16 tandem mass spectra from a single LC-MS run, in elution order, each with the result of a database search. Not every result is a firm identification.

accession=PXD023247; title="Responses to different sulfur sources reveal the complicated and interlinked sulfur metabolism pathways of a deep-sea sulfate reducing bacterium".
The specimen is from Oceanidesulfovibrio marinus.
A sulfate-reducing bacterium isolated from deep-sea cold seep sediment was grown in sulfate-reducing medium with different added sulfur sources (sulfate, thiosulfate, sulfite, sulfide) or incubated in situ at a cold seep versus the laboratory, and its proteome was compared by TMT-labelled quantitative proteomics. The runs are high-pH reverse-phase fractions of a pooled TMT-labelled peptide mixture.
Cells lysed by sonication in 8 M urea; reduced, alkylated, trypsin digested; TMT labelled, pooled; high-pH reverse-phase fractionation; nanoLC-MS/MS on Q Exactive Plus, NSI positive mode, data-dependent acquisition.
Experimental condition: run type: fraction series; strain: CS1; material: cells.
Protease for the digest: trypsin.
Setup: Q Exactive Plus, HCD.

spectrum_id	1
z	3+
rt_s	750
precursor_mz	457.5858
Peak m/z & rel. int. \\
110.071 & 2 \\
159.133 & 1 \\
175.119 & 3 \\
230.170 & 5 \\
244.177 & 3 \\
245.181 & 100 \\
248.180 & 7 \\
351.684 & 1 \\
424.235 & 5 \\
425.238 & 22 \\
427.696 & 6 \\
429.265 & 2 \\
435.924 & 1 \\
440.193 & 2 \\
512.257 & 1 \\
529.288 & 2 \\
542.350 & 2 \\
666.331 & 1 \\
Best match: [+229.1629]-QAIVAM[+15.9949]AHER
Match confidence: strong, 90%
Modified residues: a TMT 6/10/11-plex tag on the N-terminus and oxidation on M6; Monoisotopic mass: 1369.7339 Da; Intensity explained: 10%
Peak assignments:
- cleaved tag, 230.170
- y1+, 175.119
- b3+, 542.350
- imm. H, 110.071
- b2+, 429.265
- y4+, 512.257
- y6-CH4SO+, 666.331

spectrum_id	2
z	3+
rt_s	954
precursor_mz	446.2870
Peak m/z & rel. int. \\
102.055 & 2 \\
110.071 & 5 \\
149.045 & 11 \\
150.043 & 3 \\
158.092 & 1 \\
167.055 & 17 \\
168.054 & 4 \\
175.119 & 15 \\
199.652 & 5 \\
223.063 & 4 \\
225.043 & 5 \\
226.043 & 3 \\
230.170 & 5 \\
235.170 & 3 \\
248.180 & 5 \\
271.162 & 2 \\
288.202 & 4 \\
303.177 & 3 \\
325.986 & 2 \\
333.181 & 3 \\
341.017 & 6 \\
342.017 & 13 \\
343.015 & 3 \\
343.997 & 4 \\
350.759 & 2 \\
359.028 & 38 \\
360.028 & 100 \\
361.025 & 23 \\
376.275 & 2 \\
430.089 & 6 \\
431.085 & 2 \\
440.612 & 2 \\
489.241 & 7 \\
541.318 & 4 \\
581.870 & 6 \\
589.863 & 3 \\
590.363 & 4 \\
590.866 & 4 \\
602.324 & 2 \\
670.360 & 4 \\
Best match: [+229.1629]-LK[+229.1629]PLHDR
Match confidence: moderate, 80%
Peak assignments:
- y1+, 175.119
- b6++, 581.870
- imm. H, 110.071
- cleaved tag, 230.170
- b2++, 350.759
- p-NH3+++, 440.612
- y1-NH3+, 158.092

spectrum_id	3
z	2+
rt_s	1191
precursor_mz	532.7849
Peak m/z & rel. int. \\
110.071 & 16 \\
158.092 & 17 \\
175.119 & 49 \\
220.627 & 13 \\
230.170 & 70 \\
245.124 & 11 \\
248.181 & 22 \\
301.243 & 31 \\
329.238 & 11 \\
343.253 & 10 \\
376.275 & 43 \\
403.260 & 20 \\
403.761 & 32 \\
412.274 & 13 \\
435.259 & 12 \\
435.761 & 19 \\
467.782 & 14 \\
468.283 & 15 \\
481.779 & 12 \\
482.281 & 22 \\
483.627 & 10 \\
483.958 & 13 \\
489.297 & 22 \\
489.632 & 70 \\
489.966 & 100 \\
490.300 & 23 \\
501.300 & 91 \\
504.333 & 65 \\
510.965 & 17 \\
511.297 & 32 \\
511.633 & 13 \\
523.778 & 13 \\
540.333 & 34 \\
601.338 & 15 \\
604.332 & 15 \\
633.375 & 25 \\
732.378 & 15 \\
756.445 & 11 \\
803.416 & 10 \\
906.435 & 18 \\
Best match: [+229.1629]-IEEMASR
Match confidence: strong, 90%
Modified residues: a TMT 6/10/11-plex tag on the N-terminus; Monoisotopic mass: 1063.5535 Da; Intensity explained: 20%; Protein match: Uncharacterized protein (DQK91_08585, A0A6P1ZIJ4)
Peak assignments:
- cleaved tag, 230.170
- y1+, 175.119
- y1-NH3+, 158.092
- b3+, 601.338
- b4+, 732.378
- p-H2O++, 523.778
- y2-NH3+, 245.124
- b1+, 343.253
- b5+, 803.416

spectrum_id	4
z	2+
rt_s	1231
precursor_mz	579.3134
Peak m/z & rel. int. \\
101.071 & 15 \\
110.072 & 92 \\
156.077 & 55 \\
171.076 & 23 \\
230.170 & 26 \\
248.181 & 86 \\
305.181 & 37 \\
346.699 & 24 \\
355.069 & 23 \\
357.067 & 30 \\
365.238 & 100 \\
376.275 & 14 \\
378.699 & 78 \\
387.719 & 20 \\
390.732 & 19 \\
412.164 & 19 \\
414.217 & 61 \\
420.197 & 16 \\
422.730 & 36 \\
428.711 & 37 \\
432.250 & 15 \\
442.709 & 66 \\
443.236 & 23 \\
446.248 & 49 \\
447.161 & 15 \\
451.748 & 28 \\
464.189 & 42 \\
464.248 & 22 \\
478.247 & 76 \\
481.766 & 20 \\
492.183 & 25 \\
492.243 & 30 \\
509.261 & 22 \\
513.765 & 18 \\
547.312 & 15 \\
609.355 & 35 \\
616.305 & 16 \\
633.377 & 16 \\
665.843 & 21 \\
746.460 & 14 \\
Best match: [+42.0106]-MTHLQEK[+229.1629]
Match confidence: strong, 90%
Modified residues: acetylation on the N-terminus and a TMT 6/10/11-plex tag on K7; Monoisotopic mass: 1156.6113 Da; Intensity explained: 14%
Peak assignments:
- imm. H, 110.072
- cleaved tag, 230.170
- b3+, 412.164
- y3+, 633.377
- imm. Q, 101.071
- y1+, 376.275
- y4+, 746.460

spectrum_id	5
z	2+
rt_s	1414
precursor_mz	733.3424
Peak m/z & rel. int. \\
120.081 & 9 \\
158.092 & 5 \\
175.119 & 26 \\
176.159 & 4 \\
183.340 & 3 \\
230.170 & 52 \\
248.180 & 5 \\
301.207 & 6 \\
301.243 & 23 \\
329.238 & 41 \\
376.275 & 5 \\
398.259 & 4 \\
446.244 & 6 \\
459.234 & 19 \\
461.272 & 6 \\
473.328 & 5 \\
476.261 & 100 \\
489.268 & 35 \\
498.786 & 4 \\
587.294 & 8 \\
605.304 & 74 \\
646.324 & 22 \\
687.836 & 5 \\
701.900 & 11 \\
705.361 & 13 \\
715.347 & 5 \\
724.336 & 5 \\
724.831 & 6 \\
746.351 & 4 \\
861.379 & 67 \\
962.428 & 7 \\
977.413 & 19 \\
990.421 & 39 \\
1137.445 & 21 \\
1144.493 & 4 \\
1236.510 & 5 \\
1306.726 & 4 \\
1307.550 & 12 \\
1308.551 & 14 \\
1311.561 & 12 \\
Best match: [+229.1629]-VC[+57.0215]PC[+57.0215]DEPGFR
Match confidence: very strong, 99%
Modified residues: a TMT 6/10/11-plex tag on the N-terminus, carbamidomethylation on C2 and carbamidomethylation on C4; Monoisotopic mass: 1464.6693 Da; Intensity explained: 80%; Protein match: Ribonuclease P protein component (rnpA, A0ABX6NET7)
Peak assignments:
- y4+, 476.261
- y5+, 605.304
- b5+, 861.379
- cleaved tag, 230.170
- b1+, 329.238
- b6+, 990.421
- b2+, 489.268
- y1+, 175.119
- a1+, 301.243
- y9+, 1137.445
- y8+, 977.413
- y4-NH3+, 459.234
- imm. F, 120.081
- y5-H2O+, 587.294
- a6+, 962.428
- a2+, 461.272
- p-NH3++, 724.831
- p-H2O++, 724.336
- y1-NH3+, 158.092
- b8+, 1144.493
- b4+, 746.351

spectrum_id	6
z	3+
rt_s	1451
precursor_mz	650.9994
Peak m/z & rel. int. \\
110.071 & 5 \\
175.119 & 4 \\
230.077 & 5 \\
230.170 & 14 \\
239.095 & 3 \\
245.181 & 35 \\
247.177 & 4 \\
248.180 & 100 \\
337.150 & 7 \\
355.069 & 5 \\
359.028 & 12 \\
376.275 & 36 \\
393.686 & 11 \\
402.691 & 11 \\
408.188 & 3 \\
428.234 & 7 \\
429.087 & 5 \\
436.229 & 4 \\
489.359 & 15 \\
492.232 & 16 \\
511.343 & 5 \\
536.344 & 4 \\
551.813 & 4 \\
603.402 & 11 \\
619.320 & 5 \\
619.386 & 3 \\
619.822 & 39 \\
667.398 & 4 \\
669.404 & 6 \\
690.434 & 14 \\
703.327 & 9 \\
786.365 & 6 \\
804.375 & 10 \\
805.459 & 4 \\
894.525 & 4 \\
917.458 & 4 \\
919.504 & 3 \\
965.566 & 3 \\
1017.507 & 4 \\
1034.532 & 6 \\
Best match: [+229.1629]-M[+15.9949]DPNTLDNDSNLK[+229.1629]
Match confidence: very strong, 99%
Modified residues: a TMT 6/10/11-plex tag on the N-terminus, oxidation on M1 and a TMT 6/10/11-plex tag on K13; Monoisotopic mass: 1949.9770 Da; Intensity explained: 43%; Protein match: Uncharacterized protein (E8L03_14905, A0ABX6NHM4)
Peak assignments:
- y1+, 376.275
- y2++, 245.181
- b2+, 492.232
- y2+, 489.359
- y4+, 690.434
- cleaved tag, 230.170
- y3+, 603.402
- b5+, 804.375
- b4+, 703.327
- b2-CH4SO+, 428.234
- y7+, 1034.532
- b5-H2O+, 786.365
- y5+, 805.459
- b6+, 917.458
- y7-NH3+, 1017.507
- y6+, 919.504

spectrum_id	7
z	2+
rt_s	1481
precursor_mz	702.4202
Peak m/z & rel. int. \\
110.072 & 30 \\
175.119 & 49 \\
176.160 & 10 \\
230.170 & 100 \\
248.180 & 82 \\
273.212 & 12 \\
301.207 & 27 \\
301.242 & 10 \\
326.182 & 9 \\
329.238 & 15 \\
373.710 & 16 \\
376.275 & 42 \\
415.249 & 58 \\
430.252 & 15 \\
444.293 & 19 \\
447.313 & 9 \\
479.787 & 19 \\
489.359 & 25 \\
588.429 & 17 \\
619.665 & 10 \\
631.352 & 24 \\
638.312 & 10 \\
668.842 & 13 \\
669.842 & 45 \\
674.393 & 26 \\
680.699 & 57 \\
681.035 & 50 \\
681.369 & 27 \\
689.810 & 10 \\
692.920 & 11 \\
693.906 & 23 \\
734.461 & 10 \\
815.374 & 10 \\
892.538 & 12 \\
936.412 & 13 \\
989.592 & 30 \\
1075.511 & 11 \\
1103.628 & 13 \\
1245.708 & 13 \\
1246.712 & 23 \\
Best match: [+229.1629]-ANPPHIVLTGR
Match confidence: very strong, 99%
Modified residues: a TMT 6/10/11-plex tag on the N-terminus; Monoisotopic mass: 1402.8248 Da; Intensity explained: 40%; Protein match: corrinoid adenosyltransferase (DQK91_18305, A0A6P1ZF57)
Peak assignments:
- cleaved tag, 230.170
- b2+, 415.249
- y1+, 175.119
- imm. H, 110.072
- y9+, 989.592
- b1+, 301.207
- p-NH3++, 693.906
- b7++, 479.787
- b5++, 373.710
- b6++, 430.252
- y10+, 1103.628
- a1+, 273.212
- y8+, 892.538

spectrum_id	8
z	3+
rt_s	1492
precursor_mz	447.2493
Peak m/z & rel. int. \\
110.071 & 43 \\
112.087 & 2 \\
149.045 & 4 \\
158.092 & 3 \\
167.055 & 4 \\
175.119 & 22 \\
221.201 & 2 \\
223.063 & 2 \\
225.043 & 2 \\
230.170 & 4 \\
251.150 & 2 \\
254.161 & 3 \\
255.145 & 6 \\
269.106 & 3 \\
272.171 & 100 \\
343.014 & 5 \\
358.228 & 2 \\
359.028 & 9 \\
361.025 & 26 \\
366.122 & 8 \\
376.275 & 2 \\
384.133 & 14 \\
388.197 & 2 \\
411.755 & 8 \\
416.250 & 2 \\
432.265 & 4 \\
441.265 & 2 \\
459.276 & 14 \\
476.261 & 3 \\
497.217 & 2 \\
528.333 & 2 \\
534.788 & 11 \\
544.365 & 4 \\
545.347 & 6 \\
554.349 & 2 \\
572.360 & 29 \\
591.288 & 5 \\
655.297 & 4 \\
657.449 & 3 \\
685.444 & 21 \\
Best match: [+229.1629]-GATLIHMDPR
Match confidence: very strong, 99%
Modified residues: a TMT 6/10/11-plex tag on the N-terminus; Monoisotopic mass: 1338.7281 Da; Intensity explained: 78%; Protein match: Formate dehydrogenase-N subunit alpha (fdnG, A0A6P1ZH23)
Peak assignments:
- y2+, 272.171
- imm. H, 110.071
- b4+, 572.360
- y1+, 175.119
- b5+, 685.444
- int. HMD, 384.133
- b3+, 459.276
- b8++, 534.788
- b6++, 411.755
- y2-NH3+, 255.145
- a4+, 544.365
- cleaved tag, 230.170
- y5+, 655.297
- y2-H2O+, 254.161
- a5+, 657.449
- int. HM, 269.106
- y1-NH3+, 158.092
- b2+, 358.228
- b4-H2O+, 554.349
- imm. R-NH3, 112.087
- int. IH, 251.150
- b3-H2O+, 441.265
- int. IHMD, 497.217

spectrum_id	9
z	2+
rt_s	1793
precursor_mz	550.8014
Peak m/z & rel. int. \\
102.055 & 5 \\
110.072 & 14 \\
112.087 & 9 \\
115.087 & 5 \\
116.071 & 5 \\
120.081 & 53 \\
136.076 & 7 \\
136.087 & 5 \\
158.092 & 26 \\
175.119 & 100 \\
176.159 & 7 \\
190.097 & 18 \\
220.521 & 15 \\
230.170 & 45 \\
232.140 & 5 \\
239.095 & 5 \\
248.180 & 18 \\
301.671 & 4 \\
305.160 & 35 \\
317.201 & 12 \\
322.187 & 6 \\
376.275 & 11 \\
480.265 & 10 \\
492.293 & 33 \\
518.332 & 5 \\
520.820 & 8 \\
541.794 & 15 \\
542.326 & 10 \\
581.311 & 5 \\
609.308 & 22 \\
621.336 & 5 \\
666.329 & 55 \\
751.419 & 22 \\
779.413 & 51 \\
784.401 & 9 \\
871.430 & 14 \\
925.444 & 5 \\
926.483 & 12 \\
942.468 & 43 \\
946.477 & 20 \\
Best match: [+229.1629]-SYEGIFR
Match confidence: very strong, 99%
Modified residues: a TMT 6/10/11-plex tag on the N-terminus; Monoisotopic mass: 1099.5865 Da; Intensity explained: 71%
Peak assignments:
- y1+, 175.119
- b4+, 666.329
- imm. F, 120.081
- b5+, 779.413
- cleaved tag, 230.170
- y2-NH3+, 305.160
- y4+, 492.293
- y1-NH3+, 158.092
- a5+, 751.419
- b3+, 609.308
- p-H2O++, 541.794
- b1+, 317.201
- b6+, 926.483
- b2+, 480.265
- imm. R-NH3, 112.087
- y6+, 784.401
- imm. Y, 136.076
- y2+, 322.187
- a3+, 581.311
- imm. E, 102.055
- y5+, 621.336

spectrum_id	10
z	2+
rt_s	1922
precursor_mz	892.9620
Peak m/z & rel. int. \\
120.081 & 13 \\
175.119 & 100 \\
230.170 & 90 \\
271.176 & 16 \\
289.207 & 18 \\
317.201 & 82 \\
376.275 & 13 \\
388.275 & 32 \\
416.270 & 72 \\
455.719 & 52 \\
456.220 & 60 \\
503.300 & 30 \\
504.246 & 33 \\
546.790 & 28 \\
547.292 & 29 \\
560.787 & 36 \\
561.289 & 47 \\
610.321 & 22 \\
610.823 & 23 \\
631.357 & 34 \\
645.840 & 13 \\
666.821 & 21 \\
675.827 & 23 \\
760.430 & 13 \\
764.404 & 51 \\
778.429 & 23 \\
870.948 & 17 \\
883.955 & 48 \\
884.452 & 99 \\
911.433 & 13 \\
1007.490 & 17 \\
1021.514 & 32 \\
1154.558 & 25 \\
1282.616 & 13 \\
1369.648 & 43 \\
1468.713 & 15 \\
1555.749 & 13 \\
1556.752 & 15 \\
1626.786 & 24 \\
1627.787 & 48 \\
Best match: [+229.1629]-SVSQFNEGGNTFIR
Match confidence: very strong, 99%
Modified residues: a TMT 6/10/11-plex tag on the N-terminus; Monoisotopic mass: 1783.9056 Da; Intensity explained: 64%; Protein match: Uncharacterized protein (E8L03_20215, A0ABX6NLU4)
Peak assignments:
- y1+, 175.119
- p-NH3++, 884.452
- cleaved tag, 230.170
- b1+, 317.201
- b2+, 416.270
- y7+, 764.404
- p-H2O++, 883.955
- y12+, 1369.648
- b4+, 631.357
- y9++, 504.246
- b7+, 1021.514
- a2+, 388.275
- b3+, 503.300
- y10+, 1154.558
- b5+, 778.429
- a1+, 289.207
- y9+, 1007.490
- y2-NH3+, 271.176
- y13+, 1468.713
- y11+, 1282.616
- imm. F, 120.081

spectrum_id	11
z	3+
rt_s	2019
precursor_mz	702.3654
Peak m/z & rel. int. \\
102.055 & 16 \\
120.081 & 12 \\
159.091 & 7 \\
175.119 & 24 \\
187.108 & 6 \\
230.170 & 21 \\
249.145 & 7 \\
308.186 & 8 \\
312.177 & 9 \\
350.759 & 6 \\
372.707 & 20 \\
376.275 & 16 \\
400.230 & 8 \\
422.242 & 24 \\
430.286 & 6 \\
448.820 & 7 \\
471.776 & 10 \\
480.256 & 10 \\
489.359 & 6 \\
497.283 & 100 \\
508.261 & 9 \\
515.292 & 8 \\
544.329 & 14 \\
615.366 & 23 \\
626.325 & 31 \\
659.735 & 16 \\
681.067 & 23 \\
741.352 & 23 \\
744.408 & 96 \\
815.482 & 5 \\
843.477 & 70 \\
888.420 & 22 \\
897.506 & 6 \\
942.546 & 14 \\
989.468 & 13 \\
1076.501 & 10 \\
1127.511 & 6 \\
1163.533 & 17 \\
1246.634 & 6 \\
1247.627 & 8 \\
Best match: [+229.1629]-TVNAEVVSSTFDEPPQR
Match confidence: very strong, 99%
Modified residues: a TMT 6/10/11-plex tag on the N-terminus; Monoisotopic mass: 2104.0640 Da; Intensity explained: 74%; Protein match: Transcription termination factor Rho (rho, A0A6P1ZIF2)
Peak assignments:
- y4+, 497.283
- b5+, 744.408
- b6+, 843.477
- y5+, 626.325
- y1+, 175.119
- b4+, 615.366
- y6+, 741.352
- y7+, 888.420
- cleaved tag, 230.170
- y10+, 1163.533
- imm. E, 102.055
- b7+, 942.546
- b3+, 544.329
- y8+, 989.468
- imm. F, 120.081
- y9+, 1076.501
- y4-NH3+, 480.256
- y3+, 400.230
- y4++, 249.145
- int. VS, 187.108
- b2+, 430.286
- a6+, 815.482

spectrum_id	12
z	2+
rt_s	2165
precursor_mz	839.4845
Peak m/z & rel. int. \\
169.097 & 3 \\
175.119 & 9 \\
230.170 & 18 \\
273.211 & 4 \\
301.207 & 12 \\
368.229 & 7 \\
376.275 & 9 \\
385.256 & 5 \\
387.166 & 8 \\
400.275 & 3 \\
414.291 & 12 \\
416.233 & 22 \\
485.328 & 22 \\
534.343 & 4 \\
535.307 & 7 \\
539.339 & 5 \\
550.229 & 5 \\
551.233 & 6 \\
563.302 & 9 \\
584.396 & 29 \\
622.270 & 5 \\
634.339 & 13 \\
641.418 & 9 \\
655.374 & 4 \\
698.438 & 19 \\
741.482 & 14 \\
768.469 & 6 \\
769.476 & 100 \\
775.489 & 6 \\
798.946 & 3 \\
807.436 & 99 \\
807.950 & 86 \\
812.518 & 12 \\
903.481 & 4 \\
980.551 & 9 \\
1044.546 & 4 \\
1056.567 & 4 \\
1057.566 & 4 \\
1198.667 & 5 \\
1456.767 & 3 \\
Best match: [+229.1629]-GLM[+15.9949]AGIDLQGTK[+229.1629]
Match confidence: strong, 90%
Modified residues: a TMT 6/10/11-plex tag on the N-terminus, oxidation on M3 and a TMT 6/10/11-plex tag on K12; Monoisotopic mass: 1676.9537 Da; Intensity explained: 7%
Peak assignments:
- cleaved tag, 230.170
- y1+, 376.275
- y5+, 775.489
- b7+, 903.481
- y3+, 534.343
- b2+, 400.275

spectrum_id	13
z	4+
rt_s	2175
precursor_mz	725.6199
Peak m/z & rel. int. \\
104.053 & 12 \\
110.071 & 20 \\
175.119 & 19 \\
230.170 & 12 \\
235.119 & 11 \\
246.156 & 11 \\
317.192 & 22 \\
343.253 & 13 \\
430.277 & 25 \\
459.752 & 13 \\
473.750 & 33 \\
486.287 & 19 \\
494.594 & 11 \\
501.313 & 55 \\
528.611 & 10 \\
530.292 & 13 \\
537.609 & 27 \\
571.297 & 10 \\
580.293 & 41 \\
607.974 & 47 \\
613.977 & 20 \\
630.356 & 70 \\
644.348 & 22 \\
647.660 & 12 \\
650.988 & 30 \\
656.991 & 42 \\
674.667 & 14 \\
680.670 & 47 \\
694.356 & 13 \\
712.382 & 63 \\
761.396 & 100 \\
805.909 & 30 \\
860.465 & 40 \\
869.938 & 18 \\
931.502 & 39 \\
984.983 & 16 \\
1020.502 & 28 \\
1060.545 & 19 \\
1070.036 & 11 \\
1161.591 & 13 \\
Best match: [+229.1629]-AQGPEPHLVEHGEQTEAVMEALAAR
Match confidence: very strong, 99%
Modified residues: a TMT 6/10/11-plex tag on the N-terminus; Monoisotopic mass: 2898.4497 Da; Intensity explained: 85%; Protein match: HD family phosphohydrolase (DQK91_11505, A0A6P1ZG91)
Peak assignments:
- y7+, 761.396
- y6+, 630.356
- b5+, 712.382
- y5+, 501.313
- b17+++, 680.670
- b16+++, 656.991
- b14+++, 580.293
- y8+, 860.465
- y9+, 931.502
- b7++, 473.750
- b13++, 805.909
- b17++, 1020.502
- b13+++, 537.609
- y4+, 430.277
- b10++, 644.348
- y3+, 317.192
- imm. H, 110.071
- b15+++, 613.977
- b3+, 486.287
- y1+, 175.119
- y10+, 1060.545
- b14++, 869.938
- b16++, 984.983
- b8++, 530.292
- y11+, 1161.591
- imm. M, 104.053
- cleaved tag, 230.170
- b12+++, 494.594
- b18++, 1070.036
- int. PH, 235.119
- y2+, 246.156

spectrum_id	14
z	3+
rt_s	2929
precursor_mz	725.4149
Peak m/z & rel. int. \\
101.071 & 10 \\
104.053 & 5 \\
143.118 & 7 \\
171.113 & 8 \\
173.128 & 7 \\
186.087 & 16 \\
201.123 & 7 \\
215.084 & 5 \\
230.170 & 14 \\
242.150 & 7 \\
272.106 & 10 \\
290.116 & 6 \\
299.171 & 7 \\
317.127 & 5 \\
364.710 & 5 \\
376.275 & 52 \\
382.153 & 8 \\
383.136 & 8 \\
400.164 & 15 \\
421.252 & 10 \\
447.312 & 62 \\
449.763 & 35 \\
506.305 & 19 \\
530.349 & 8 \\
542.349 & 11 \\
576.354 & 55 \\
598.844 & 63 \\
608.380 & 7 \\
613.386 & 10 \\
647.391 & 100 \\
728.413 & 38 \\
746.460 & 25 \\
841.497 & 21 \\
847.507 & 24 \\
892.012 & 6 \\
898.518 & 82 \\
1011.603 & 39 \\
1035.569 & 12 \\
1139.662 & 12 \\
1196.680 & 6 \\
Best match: [+229.1629]-QALADLGIQGMTVAEAK[+229.1629]
Match confidence: very strong, 99%
Modified residues: a TMT 6/10/11-plex tag on the N-terminus and a TMT 6/10/11-plex tag on K17; Monoisotopic mass: 2173.2182 Da; Intensity explained: 78%
Peak assignments:
- y4+, 647.391
- b7+, 898.518
- y2+, 447.312
- y3+, 576.354
- y1+, 376.275
- b8+, 1011.603
- b5+, 728.413
- y5+, 746.460
- y6+, 847.507
- b6+, 841.497
- int. QG, 186.087
- cleaved tag, 230.170
- b9+, 1139.662
- y8+, 1035.569
- b3+, 542.349
- b4+, 613.386
- int. GMT-H2O, 272.106
- imm. Q, 101.071
- int. LG, 171.113
- int. LG-CO, 143.118
- int. TV, 201.123
- int. GIQ, 299.171
- int. TV-CO, 173.128
- int. IQ, 242.150
- b10+, 1196.680
- int. GMT, 290.116
- imm. M, 104.053
- int. QGM, 317.127

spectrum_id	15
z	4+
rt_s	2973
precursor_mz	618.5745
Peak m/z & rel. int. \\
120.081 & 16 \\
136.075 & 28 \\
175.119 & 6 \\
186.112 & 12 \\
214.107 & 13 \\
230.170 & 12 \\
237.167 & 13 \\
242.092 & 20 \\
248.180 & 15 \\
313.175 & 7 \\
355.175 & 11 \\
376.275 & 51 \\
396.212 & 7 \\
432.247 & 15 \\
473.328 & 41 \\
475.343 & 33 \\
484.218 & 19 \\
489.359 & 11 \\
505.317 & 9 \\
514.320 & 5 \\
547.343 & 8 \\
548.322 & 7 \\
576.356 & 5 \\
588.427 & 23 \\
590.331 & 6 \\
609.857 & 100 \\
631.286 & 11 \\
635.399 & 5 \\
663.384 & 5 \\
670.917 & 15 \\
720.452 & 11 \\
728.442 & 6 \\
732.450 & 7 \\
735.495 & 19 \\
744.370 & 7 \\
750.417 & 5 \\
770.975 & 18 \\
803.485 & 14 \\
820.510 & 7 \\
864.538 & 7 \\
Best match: [+229.1629]-AMWPNQDLETGYSYLPK[+229.1629]
Match confidence: weak, 60%
Peak assignments:
- y1+, 376.275
- y2+, 473.328
- imm. Y, 136.075
- b2+, 432.247
- y2++, 237.167
- cleaved tag, 230.170
- y4-NH3+, 732.450
- a3+, 590.331
Probable co-eluting peptide: [+229.1629]-ELIFAPGFSSAEK[+229.1629]/3 at m/z 618.69, with y2+ 505.317, y3+ 576.356, y4+ 663.384, y5+ 750.417, b5+ 803.485

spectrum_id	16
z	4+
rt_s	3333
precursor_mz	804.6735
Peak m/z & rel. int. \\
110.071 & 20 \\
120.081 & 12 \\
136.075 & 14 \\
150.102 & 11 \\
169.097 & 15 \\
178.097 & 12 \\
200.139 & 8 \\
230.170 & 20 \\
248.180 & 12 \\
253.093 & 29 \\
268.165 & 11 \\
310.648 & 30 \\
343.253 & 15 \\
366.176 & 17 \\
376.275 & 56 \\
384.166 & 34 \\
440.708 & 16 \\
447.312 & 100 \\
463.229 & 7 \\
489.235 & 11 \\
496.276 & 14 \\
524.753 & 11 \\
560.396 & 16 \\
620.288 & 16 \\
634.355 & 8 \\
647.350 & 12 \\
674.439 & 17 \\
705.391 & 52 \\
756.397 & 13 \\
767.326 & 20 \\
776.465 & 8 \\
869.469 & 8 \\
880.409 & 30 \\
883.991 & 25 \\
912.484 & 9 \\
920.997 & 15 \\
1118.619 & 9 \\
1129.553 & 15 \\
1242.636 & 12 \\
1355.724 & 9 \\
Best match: [+229.1629]-NEM[+15.9949]M[+15.9949]LPAVLDPWAGHALYEAANLAK[+229.1629]
Match confidence: strong, 90%
Modified residues: a TMT 6/10/11-plex tag on the N-terminus, oxidation on M3, oxidation on M4 and a TMT 6/10/11-plex tag on K25; Monoisotopic mass: 3214.6561 Da; Intensity explained: 52%; Protein match: Electron transfer flavoprotein subunit beta (DQK91_00990, A0A6P1ZL71)
Peak assignments:
- y2+, 447.312
- y1+, 376.275
- b5+, 880.409
- b4+, 767.326
- cleaved tag, 230.170
- imm. H, 110.071
- y4+, 674.439
- y3+, 560.396
- b3+, 620.288
- b8-H2O+, 1129.553
- int. PA, 169.097
- y15++, 920.997
- imm. Y, 136.075
- y12+++, 496.276
- b9-H2O+, 1242.636
- int. PAV, 268.165
- y15-NH3++, 912.484